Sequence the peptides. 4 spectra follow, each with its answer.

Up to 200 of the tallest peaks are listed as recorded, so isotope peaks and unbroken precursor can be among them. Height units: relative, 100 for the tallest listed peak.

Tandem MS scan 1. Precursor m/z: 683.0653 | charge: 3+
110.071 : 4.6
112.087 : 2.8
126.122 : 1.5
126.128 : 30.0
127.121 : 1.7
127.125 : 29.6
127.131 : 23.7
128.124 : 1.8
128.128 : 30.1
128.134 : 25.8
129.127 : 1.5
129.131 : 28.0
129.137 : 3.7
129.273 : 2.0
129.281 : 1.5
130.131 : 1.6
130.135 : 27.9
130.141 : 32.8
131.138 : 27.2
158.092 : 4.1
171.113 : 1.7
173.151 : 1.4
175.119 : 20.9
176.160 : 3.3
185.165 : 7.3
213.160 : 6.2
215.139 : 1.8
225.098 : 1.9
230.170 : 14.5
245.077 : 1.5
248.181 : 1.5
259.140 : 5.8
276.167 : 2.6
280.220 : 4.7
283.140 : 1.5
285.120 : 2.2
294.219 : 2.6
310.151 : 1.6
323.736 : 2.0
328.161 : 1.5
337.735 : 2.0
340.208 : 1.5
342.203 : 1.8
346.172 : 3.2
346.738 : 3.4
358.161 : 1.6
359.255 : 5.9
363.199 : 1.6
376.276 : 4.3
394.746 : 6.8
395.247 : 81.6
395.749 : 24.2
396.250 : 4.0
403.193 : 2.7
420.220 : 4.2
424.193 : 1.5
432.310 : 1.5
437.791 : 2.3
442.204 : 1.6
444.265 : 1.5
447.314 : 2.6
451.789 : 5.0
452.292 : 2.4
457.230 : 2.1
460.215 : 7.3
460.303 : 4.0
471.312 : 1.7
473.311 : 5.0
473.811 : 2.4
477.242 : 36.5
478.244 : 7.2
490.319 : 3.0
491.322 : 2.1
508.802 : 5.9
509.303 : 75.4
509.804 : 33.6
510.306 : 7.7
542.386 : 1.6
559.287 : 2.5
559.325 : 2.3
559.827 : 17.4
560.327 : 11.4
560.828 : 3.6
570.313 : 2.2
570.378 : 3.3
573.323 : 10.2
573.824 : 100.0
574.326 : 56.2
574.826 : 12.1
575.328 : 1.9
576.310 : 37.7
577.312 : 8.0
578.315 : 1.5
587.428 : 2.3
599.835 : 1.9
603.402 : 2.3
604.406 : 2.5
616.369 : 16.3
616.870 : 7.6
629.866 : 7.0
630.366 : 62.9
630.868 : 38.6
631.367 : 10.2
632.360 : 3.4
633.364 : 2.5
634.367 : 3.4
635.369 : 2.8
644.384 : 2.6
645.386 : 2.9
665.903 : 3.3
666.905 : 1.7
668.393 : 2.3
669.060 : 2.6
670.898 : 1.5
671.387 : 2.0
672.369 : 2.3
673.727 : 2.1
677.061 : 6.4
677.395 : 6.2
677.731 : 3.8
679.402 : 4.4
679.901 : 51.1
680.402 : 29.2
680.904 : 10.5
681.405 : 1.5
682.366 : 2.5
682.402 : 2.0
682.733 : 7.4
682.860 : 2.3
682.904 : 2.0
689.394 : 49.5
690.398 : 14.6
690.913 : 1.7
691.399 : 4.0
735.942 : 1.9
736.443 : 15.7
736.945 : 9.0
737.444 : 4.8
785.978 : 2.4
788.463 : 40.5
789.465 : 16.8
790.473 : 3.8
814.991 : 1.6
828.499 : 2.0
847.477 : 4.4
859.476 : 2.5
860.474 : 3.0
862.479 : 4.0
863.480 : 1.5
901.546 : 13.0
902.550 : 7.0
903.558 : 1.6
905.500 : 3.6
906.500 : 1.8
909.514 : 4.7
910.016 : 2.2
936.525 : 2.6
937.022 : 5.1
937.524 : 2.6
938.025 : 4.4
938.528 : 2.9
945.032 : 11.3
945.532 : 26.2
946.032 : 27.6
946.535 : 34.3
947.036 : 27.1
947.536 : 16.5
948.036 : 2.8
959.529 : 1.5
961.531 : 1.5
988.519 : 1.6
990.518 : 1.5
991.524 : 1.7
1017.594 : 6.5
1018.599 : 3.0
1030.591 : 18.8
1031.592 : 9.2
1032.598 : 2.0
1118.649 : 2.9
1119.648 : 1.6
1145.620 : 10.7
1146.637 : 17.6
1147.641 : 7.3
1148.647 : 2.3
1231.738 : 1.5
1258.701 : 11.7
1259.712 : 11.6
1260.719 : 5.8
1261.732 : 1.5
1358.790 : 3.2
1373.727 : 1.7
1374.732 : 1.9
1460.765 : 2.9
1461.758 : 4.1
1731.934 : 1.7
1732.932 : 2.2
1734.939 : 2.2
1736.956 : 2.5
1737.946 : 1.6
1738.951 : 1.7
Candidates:
1. (tmt)-K(tmt)SDIDEIVLVGGSTR [99%]
Peak identities: imm. R-NH3 (112.087), tag reporter (126.122), tag reporter (126.128), tag reporter (127.121), tag reporter (127.125), tag reporter (127.131), tag reporter (128.124), tag reporter (128.128), tag reporter (128.134), tag reporter (129.127), tag reporter (129.131), tag reporter (129.137), tag reporter (130.131), tag reporter (130.135), tag reporter (130.141), tag reporter (131.138), y1-NH3 (158.092), y1 (175.119), internal-IV-CO (185.165), internal-IV (213.160), whole tag (230.170), internal-DE (245.077), y2-NH3 (259.140), y2 (276.167), b1^2 (294.219), b2^2 (337.735), internal-EIV (342.203), y3-NH3 (346.172), internal-IDE (358.161), y3 (363.199), b3^2 (395.247), b3^2 13C (395.749), b3^2 13C2 (396.250), y4-NH3 (403.193), y4 (420.220), b4^2 (451.789), b4^2 13C (452.292), internal-DEIV (457.230), y5-NH3 (460.215), y5 (477.242), y5 13C (478.244), b5^2 (509.303), b5^2 13C (509.804), b5^2 13C2 (510.306), y6-NH3 (559.287), b6^2 (573.824), b6^2 13C (574.326), b6^2 13C2 (574.826), b6^2 13C3 (575.328), y6 (576.310), y6 13C (577.312), y6 13C2 (578.315), b1 (587.428), b7^2 (630.366), b7^2 13C (630.868), b7^2 13C2 (631.367), b8-H2O^2 (670.898), y7-H2O (671.387), y7-NH3 (672.369), prec-H2O^3 (677.061), prec-H2O^3 13C (677.395), prec-H2O^3 13C2 (677.731), b8^2 (679.901), b8^2 13C (680.402), b8^2 13C2 (680.904), b8^2 13C3 (681.405), y7 (689.394), y7 13C (690.398), y7 13C2 (691.399), b9^2 (736.443), b9^2 13C (736.945), b9^2 13C2 (737.444), b10^2 (785.978), y8 (788.463), y8 13C (789.465), y8 13C2 (790.473), y9 (901.546), y9 13C (902.550), y9 13C2 (903.558), b5 (1017.594), b5 13C (1018.599), y10 (1030.591), y10 13C (1031.592), y10 13C2 (1032.598), a6 (1118.649), a6 13C (1119.648), y11 (1145.620), b6 (1146.637), b6 13C (1147.641), b6 13C2 (1148.647), y12 (1258.701), y12 13C (1259.712), y12 13C2 (1260.719), y12 13C3 (1261.732), b8 (1358.790), y13 (1373.727), y13 13C (1374.732), y14 (1460.765), y14 13C (1461.758)

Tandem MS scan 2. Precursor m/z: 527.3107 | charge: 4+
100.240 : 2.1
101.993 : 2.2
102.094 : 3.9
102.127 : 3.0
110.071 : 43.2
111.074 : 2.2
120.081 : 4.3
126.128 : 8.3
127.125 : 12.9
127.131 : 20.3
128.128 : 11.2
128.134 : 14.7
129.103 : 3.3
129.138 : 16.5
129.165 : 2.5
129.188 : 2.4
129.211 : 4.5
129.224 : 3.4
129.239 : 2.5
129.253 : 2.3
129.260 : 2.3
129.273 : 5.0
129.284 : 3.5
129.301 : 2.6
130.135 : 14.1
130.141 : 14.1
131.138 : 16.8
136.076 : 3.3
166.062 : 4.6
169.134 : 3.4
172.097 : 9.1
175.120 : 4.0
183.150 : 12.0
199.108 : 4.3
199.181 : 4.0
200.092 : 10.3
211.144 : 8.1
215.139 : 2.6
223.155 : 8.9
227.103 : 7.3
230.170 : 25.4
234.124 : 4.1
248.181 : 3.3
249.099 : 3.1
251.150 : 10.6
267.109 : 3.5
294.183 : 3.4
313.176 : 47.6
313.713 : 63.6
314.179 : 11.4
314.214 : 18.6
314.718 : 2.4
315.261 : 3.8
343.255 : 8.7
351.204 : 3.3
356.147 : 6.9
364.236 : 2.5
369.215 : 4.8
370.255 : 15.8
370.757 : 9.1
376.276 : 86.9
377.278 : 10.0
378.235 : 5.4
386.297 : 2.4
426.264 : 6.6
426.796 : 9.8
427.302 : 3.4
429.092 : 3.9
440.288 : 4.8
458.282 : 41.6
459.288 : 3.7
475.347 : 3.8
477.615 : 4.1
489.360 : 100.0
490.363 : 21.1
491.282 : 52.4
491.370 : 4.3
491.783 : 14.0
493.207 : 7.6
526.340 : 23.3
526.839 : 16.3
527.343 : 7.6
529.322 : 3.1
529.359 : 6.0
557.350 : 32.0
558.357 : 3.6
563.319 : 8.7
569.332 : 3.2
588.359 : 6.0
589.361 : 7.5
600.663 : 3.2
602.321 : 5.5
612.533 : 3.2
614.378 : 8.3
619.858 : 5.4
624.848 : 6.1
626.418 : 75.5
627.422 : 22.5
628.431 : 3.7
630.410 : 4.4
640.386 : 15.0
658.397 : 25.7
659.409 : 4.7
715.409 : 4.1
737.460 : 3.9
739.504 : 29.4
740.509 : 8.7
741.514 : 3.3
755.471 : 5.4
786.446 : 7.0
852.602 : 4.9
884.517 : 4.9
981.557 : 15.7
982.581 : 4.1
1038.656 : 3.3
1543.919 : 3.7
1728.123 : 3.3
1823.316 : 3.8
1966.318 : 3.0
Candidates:
1. (tmt)-LDVTPLTGVPEEHIK(tmt) [99%]
Peak identities: imm. H (110.071), imm. H 13C (111.074), tag reporter (126.128), tag reporter (127.125), tag reporter (127.131), tag reporter (128.128), tag reporter (128.134), tag reporter (129.138), tag reporter (130.135), tag reporter (130.141), tag reporter (131.138), internal-PL-CO (183.150), internal-TP (199.108), internal-PL (211.144), internal-LT (215.139), internal-HI-CO (223.155), internal-PE (227.103), whole tag (230.170), internal-EH-H2O (249.099), internal-HI (251.150), internal-EH (267.109), y3^2 (313.713), y3^2 13C (314.214), y3^2 13C2 (314.718), a1 (315.261), b1 (343.255), internal-PEE (356.147), internal-PLTG (369.215), y1 (376.276), y1 13C (377.278), y4^2 (378.235), b2 (458.282), b2 13C (459.288), y2 (489.360), y2 13C (490.363), y6^2 (491.282), y2 13C2 (491.370), y6^2 13C (491.783), internal-PEEH (493.207), a3 (529.359), b3 (557.350), b3 13C (558.357), y8^2 (569.332), y9^2 (619.858), y3 (626.418), y3 13C (627.422), y3 13C2 (628.431), b4-H2O (640.386), b4 (658.397), y6 (981.557)

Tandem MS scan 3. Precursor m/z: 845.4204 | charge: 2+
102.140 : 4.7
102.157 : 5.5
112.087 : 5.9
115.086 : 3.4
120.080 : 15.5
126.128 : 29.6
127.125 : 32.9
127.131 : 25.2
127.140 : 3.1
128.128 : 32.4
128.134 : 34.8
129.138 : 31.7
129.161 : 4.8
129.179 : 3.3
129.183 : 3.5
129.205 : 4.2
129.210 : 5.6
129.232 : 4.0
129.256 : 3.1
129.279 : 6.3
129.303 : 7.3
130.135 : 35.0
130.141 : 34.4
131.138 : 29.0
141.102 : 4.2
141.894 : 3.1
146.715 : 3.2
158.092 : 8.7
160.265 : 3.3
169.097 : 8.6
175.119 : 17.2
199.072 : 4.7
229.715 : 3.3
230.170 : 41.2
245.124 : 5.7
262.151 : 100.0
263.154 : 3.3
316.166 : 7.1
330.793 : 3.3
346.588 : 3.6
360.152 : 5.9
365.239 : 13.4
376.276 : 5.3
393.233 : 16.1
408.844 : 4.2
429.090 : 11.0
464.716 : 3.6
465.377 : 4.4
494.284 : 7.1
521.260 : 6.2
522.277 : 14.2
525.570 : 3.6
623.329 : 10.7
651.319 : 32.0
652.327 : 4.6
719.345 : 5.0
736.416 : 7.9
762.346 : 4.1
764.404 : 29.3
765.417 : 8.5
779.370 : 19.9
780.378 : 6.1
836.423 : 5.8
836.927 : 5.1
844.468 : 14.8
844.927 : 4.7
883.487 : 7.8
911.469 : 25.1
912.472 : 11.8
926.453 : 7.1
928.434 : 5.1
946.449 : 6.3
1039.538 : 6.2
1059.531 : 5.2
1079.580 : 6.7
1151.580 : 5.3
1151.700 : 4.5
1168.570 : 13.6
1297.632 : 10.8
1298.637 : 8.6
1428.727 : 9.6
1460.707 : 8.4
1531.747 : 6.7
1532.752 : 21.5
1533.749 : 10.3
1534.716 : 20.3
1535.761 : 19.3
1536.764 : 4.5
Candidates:
1. (tmt)-YEELFPAFSDSR [99%]
Peak identities: imm. R-NH3 (112.087), imm. F (120.080), tag reporter (126.128), tag reporter (127.125), tag reporter (127.131), tag reporter (128.128), tag reporter (128.134), tag reporter (129.138), tag reporter (130.135), tag reporter (130.141), tag reporter (131.138), internal-PA-CO (141.102), y1-NH3 (158.092), internal-PA (169.097), y1 (175.119), whole tag (230.170), y2-NH3 (245.124), y2 (262.151), y2 13C (263.154), internal-FPA (316.166), y3-NH3 (360.152), a1 (365.239), b1 (393.233), a2 (494.284), b2 (522.277), a3 (623.329), b3 (651.319), b3 13C (652.327), y7-NH3 (762.346), b4 (764.404), y7 (779.370), y7 13C (780.378), prec-H2O^2 (836.423), prec-H2O^2 13C (836.927), b5 (911.469), b5 13C (912.472), y10 (1168.570)

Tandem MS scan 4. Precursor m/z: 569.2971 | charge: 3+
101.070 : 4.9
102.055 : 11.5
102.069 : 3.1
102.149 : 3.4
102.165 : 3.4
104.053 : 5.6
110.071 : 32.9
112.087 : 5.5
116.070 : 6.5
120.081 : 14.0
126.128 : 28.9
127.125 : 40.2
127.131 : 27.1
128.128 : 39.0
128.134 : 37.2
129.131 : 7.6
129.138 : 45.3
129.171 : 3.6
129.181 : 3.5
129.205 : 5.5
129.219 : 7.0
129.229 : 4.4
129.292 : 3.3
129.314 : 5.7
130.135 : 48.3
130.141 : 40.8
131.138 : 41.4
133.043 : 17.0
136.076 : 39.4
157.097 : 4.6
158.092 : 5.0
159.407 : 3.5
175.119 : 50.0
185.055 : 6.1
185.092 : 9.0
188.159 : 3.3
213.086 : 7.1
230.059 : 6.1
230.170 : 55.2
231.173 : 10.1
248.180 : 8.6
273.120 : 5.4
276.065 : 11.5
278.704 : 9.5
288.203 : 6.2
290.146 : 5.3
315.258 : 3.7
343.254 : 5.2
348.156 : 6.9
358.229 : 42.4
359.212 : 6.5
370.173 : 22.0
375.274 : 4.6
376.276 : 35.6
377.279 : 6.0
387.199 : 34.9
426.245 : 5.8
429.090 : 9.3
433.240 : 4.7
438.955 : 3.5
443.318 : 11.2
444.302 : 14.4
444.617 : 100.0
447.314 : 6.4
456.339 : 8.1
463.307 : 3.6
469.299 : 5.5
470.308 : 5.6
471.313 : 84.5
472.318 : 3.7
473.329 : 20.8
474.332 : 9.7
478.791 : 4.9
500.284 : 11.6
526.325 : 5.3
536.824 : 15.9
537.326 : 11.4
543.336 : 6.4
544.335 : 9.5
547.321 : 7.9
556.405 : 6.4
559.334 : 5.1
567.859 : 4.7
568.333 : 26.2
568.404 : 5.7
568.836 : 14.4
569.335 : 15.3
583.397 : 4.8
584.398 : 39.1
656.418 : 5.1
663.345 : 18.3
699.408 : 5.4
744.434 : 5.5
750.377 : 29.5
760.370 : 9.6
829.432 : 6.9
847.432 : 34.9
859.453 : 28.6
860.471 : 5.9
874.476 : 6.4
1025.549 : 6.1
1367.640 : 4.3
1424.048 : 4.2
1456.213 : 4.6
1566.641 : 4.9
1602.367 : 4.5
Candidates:
1. (tmt)-QLIC(cam)DPSYIPDR [99%]
Peak identities: imm. Q (101.070), imm. R-NH3 (112.087), tag reporter (126.128), tag reporter (127.125), tag reporter (127.131), tag reporter (128.128), tag reporter (128.134), tag reporter (129.131), tag reporter (129.138), tag reporter (130.135), tag reporter (130.141), tag reporter (131.138), imm. C(cam) (133.043), imm. Y (136.076), internal-PS-CO (157.097), y1-NH3 (158.092), y1 (175.119), internal-PS (185.092), internal-DP (213.086), whole tag (230.170), whole tag 13C (231.173), y2-NH3 (273.120), internal-C(cam)D (276.065), y2 (290.146), internal-PSY (348.156), b1 (358.229), y3-NH3 (370.173), y3 (387.199), a2 (443.318), b2 (471.313), b2 13C (472.318), y4 (500.284), a3 (556.405), b3 (584.398), y5 (663.345), b4 (744.434), y6 (750.377), y7 (847.432), b5 (859.453)

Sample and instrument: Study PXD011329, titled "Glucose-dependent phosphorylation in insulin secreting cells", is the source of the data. Source species: Rattus norvegicus. RIPA lysis, TCEP reduction, iodoacetamide alkylation, methanol/chloroform precipitation, trypsin/LysC digestion, TMT10plex labelling and pooling, TiO2 phosphopeptide enrichment; nano RP-LC MS/MS on an LTQ Orbitrap Elite with C18 PepMap columns. The proteins were cleaved with trypsin. Acquisition instrument: LTQ Orbitrap Elite.